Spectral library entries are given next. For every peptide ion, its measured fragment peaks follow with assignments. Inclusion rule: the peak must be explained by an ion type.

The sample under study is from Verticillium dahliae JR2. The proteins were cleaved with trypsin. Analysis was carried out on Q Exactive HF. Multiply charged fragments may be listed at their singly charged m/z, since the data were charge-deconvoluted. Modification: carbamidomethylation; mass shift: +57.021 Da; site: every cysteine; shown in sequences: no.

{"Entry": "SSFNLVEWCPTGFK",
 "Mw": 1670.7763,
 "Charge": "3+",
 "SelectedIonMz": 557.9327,
 "peak_list": [[120.081,185,"imm. F"],[129.102,64,"y1-H2O"],[130.087,45,"y1-NH3"],[133.043,143,"imm. C(cam)"],[147.077,49,"a2"],[147.113,58,"y1"],[159.092,503,"imm. W"],[175.071,54,"b2"],[200.140,34,"int NL-CO"],[201.123,47,"int VE-CO"],[228.134,37,"int NL"],[229.117,30,"int VE"],[256.129,32,"int PTG"],[262.119,205,"int FN"],[304.130,107,"b3-H2O"],[349.152,30,"int SFN"],[351.202,141,"y3"],[359.136,33,"int CPT"],[375.201,134,"int FNL"],[436.181,140,"b4"],[452.247,137,"y4"],[462.233,32,"int SFNL"],[532.237,93,"b5-NH3"],[549.308,1000,"y5"],[692.310,36,"y6-NH3"],[709.331,216,"y6"],[895.420,131,"y7"],[1024.441,174,"y8"]]}
Chance of being right: 0.99

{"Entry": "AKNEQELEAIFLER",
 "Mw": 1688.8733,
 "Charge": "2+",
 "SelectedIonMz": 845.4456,
 "peak_list": [[120.081,56,"imm. F"],[175.119,236,"y1"],[183.113,54,"b2-NH3"],[200.140,299,"b2"],[216.098,40,"int NE-CO"],[226.083,44,"int NE-H2O"],[244.093,97,"int NE"],[258.109,32,"int EQ"],[297.155,57,"b3-NH3"],[304.162,122,"y2"],[314.182,138,"b3"],[417.245,123,"y3"],[425.214,55,"b4-H2O"],[426.200,45,"b4-NH3"],[443.227,88,"b4"],[501.194,61,"int NEQE"],[554.256,78,"b5-NH3"],[571.282,49,"b5"],[677.398,180,"y5"],[683.304,42,"b6-NH3"],[700.326,55,"b6"],[748.438,368,"y6"],[796.385,33,"b7-NH3"],[813.412,42,"b7"],[836.444,44,"prec-H2O 2+"],[877.479,473,"y7"],[942.458,35,"b8"],[990.565,545,"y8"],[1013.489,35,"b9"],[1101.593,70,"y9-H2O"],[1119.605,571,"y9"],[1126.584,68,"b10"],[1229.659,35,"y10-H2O"],[1230.633,79,"y10-NH3"],[1247.663,439,"y10"],[1358.702,46,"y11-H2O"],[1376.702,408,"y11"],[1490.748,622,"y12"],[1618.846,178,"y13"],[1689.881,1000,"prec"]]}
Chance of being right: 0.99

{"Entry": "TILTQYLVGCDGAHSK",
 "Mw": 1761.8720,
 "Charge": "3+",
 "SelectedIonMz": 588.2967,
 "peak_list": [[129.102,43,"y1-H2O"],[136.076,101,"imm. Y"],[187.144,1000,"a2"],[197.128,49,"b2-H2O"],[215.139,253,"b2"],[225.096,29,"int HS"],[230.113,126,"int TQ"],[234.143,37,"y2"],[249.158,37,"int YL-CO"],[264.133,37,"int QY-CO"],[277.154,39,"int YL"],[292.129,31,"int QY"],[325.187,95,"int LTQ-H2O"],[328.220,30,"b3"],[343.197,48,"int LTQ"],[371.204,92,"y3"],[393.176,103,"int TQY"],[442.238,15,"y4"],[499.262,113,"y5"],[506.261,93,"int LTQY"],[614.287,43,"y6"],[659.302,14,"y12-NH3 2+"],[702.380,36,"b6-H2O"],[774.319,51,"y7"],[813.332,63,"y8-H2O"],[831.339,480,"y8"],[912.402,15,"y9-H2O"],[930.409,319,"y9"],[1043.494,95,"y10"],[1206.558,145,"y11"]]}
Chance of being right: 0.99